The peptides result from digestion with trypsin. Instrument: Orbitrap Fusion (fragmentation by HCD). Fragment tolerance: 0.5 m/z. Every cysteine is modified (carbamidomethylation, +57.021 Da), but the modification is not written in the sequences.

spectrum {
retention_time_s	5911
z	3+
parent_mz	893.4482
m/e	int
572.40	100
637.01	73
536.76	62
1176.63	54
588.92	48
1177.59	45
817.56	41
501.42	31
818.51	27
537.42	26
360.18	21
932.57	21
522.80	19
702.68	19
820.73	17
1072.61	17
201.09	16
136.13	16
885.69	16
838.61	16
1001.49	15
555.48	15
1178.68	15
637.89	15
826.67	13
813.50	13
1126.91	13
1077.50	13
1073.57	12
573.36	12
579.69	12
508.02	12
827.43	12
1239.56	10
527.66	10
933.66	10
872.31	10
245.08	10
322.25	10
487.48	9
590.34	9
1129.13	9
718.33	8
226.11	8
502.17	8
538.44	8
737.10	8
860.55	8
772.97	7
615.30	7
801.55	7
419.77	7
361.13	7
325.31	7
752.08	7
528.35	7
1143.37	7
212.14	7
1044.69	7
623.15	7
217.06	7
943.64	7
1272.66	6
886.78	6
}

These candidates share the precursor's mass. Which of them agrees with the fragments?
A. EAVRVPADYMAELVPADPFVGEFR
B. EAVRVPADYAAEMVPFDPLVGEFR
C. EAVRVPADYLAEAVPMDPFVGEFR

Answer: B, EAVRVPADYAAEMVPFDPLVGEFR.

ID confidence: 99%
Annotated peaks: 136.13 (immonium Y), 201.09 (b2), 226.11 (y3 2+), 322.25 (y2), 419.77 (b8 2+), 501.42 (b9 2+), 536.76 (b10 2+), 555.48 (b5), 572.40 (b11 2+), 588.92 (y10 2+), 590.34 (y5-NH3), 637.01 (b12 2+), 702.68 (b13 2+), 752.08 (b14 2+), 817.56 (y7), 818.51 (y7 iso1), 838.61 (b8), 932.57 (y8), 933.66 (y8 iso1), 1001.49 (b9), 1044.69 (a10), 1072.61 (b10), 1073.57 (b10 iso1), 1176.63 (y10), 1177.59 (y10 iso1), 1239.56 (y22 2+), 1272.66 (b12)